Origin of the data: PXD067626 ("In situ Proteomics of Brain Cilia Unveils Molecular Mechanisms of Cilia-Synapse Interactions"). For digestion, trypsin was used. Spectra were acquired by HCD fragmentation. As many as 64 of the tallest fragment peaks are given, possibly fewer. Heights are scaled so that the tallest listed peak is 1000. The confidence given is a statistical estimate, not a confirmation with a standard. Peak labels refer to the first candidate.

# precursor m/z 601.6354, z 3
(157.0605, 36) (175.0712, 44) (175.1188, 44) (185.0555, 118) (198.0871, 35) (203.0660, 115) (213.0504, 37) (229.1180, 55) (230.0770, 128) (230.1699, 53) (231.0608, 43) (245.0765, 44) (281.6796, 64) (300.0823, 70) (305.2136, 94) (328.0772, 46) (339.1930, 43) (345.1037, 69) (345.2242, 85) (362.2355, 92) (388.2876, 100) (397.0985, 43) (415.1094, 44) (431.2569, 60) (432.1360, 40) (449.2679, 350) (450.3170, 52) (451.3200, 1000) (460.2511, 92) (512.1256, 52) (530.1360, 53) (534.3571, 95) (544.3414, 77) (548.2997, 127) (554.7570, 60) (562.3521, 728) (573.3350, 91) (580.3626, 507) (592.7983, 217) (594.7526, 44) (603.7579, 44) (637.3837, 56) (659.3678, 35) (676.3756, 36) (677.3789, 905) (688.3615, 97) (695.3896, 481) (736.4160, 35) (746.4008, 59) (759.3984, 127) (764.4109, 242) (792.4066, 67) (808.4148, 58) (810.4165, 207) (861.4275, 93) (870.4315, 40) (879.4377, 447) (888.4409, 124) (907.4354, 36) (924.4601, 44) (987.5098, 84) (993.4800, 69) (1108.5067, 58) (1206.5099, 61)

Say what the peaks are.
m/z 451.3200: y1
m/z 677.3789: b4
m/z 562.3521: b3
m/z 580.3626: y2
m/z 695.3896: y3
m/z 879.4377: b6
m/z 449.2679: b2
m/z 764.4109: b5
m/z 810.4165: y4
m/z 230.0770: int. DN
m/z 185.0555: int. DS-H2O
m/z 203.0660: int. DS
m/z 534.3571: a3
m/z 305.2136: cleaved tag
m/z 861.4275: b6-H2O
m/z 362.2355: b1
m/z 544.3414: b3-H2O
m/z 993.4800: b7
m/z 345.1037: int. DND
m/z 792.4066: y4-H2O
m/z 281.6796: y2-H2O++
m/z 1206.5099: b9-NH3
m/z 431.2569: b2-H2O
m/z 554.7570: y7-H2O++
m/z 746.4008: b5-H2O
m/z 1108.5067: b8
m/z 229.1180: int. LD
m/z 924.4601: y5
m/z 175.0712: int. DS-CO
m/z 245.0765: int. DE
m/z 339.1930: y3-H2O++
m/z 231.0608: int. DD
m/z 432.1360: int. DSDN
m/z 907.4354: y5-NH3
m/z 736.4160: a5
m/z 659.3678: b4-H2O

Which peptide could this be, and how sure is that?
- [TMTpro]-GSLDSDNDDEK[TMTpro] (99%)

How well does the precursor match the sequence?
Error in ppm: +0.9 (calculated m/z 601.6348).

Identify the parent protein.
Anion exchange protein (Slc4a4, E9Q8N8), residues 1025 to 1035.

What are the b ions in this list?
b1, b2, b3, b4, b5, b6, b7 and b8.

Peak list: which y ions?
y1, y2, y3, y4 and y5.